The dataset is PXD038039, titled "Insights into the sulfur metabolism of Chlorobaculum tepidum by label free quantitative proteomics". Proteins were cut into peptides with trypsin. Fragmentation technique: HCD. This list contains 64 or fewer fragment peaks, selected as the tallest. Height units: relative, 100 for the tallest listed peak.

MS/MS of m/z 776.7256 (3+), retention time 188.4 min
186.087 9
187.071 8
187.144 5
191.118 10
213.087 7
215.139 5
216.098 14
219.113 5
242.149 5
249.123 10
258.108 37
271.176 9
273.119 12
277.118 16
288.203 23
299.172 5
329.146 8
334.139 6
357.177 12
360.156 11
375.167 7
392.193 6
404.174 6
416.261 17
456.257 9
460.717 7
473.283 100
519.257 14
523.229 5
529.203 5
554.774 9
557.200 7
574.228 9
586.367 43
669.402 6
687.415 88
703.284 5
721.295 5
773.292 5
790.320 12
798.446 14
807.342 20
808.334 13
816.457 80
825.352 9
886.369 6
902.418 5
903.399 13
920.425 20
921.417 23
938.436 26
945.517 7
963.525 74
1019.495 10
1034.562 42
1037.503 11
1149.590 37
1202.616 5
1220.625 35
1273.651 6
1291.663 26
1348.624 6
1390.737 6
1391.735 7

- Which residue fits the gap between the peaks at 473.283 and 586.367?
  It works out to 113.084, which fits leucine or isoleucine (L/I) (residue mass 113.084).

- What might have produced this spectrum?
  - TNGFGNFSIVAADAFETLGQLR - 99%

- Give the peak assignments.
  473.283  y4
687.415  y6
816.457  y7
963.525  y8
586.367  y5
1034.562  y9
1149.590  y10
258.108  int AAD
1220.625  y11
1291.663  y12
938.436  b9
288.203  y2
921.417  b9-NH3
920.425  b9-H2O
807.342  b8-H2O
416.261  y3
277.118  int FE
216.098  b2
798.446  y7-H2O
357.177  int VAAD
273.119  b3
1037.503  b10
1019.495  b10-H2O
191.118  int AF-CO
249.123  int FE-CO
186.087  int GQ
271.176  y2-NH3
574.228  b6-NH3
456.257  y4-NH3
825.352  b8
329.146  int AADA
187.071  int AD
945.517  y8-H2O
1391.735  y13 M+1
1390.737  y13
1348.624  b14-NH3
334.139  int DAF
1273.651  y12-H2O
669.402  y6-H2O
219.113  int AF
721.295  b7-NH3
215.139  int TL
299.172  int LGQ
242.149  int QL
187.144  int TL-CO
1202.616  y11-H2O

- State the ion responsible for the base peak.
  m/z 473.283: y4, the last 4 residues (GQLR), charge 1+.

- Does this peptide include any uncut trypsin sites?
  The peptide contains none.

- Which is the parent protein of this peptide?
  Uncharacterized protein (CT1213, Q8KD42), residues 263 to 284.